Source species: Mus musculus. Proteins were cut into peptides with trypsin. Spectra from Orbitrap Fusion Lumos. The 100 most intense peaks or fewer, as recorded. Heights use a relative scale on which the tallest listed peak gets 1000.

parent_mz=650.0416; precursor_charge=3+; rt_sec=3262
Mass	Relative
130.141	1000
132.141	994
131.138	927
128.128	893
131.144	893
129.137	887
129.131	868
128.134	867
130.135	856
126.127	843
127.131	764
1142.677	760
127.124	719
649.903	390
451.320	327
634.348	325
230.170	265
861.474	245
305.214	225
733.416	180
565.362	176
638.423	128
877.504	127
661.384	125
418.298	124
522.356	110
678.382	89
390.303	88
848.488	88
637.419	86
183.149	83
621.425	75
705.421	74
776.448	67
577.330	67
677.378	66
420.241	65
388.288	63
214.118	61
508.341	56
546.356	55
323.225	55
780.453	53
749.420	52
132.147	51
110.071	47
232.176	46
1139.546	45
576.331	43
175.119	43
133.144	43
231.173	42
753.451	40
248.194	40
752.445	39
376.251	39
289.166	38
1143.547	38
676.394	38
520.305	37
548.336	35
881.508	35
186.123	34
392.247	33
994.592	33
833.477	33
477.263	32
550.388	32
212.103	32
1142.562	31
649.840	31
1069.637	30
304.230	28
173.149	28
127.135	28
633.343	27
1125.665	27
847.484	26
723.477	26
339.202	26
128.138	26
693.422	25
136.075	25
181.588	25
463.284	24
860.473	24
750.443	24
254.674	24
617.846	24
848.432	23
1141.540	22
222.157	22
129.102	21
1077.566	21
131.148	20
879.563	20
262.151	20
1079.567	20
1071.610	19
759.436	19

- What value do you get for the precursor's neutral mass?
  1947.103 Da, calculated as (m/z − 1.00728) × 3.

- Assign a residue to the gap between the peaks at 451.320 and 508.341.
  The gap amounts to 57.021; the matching residue is glycine (G) at residue mass 57.021.

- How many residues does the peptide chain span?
  It contains 14 residues.

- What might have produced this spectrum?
  [TMTpro]-SQGGVQPIPSQGGK[TMTpro] [99%]

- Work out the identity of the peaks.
  * 451.320 = y1+
* 508.341 = y2+
* 254.674 = y2++
* 565.362 = y3+
* 693.422 = y4+
* 780.453 = y5+
* 877.504 = y6+
* 392.247 = b1+
* 520.305 = b2+
* 577.330 = b3+
* 634.348 = b4+
* 733.416 = b5+
* 861.474 = b6+
* 1071.610 = b8+
* 548.336 = y3-NH3+
* 676.394 = y4-NH3+
* 860.473 = y6-NH3+
* 1069.637 = y8-H2O+
* 705.421 = a5+
* 833.477 = a6+
* 214.118 = int GGV
* 339.202 = int QPI
* 305.214 = whole tag
* 126.127 = reporter ion
* 127.124 = reporter ion
* 127.131 = reporter ion
* 127.135 = reporter ion
* 128.128 = reporter ion
* 128.134 = reporter ion
* 128.138 = reporter ion
* 129.131 = reporter ion
* 129.137 = reporter ion
* 130.135 = reporter ion
* 130.141 = reporter ion
* 131.138 = reporter ion
* 131.144 = reporter ion
* 131.148 = reporter ion
* 132.141 = reporter ion
* 132.147 = reporter ion
* 133.144 = reporter ion
Likely co-fragmented peptide: [TMTpro]-DGVTVAK[TMTpro], 2+, precursor 649.40. Ions: b2+ 477.263, y2+ 522.356, b3+ 576.331, y3+ 621.425, b4+ 677.378, b5+ 776.448, b6+ 847.484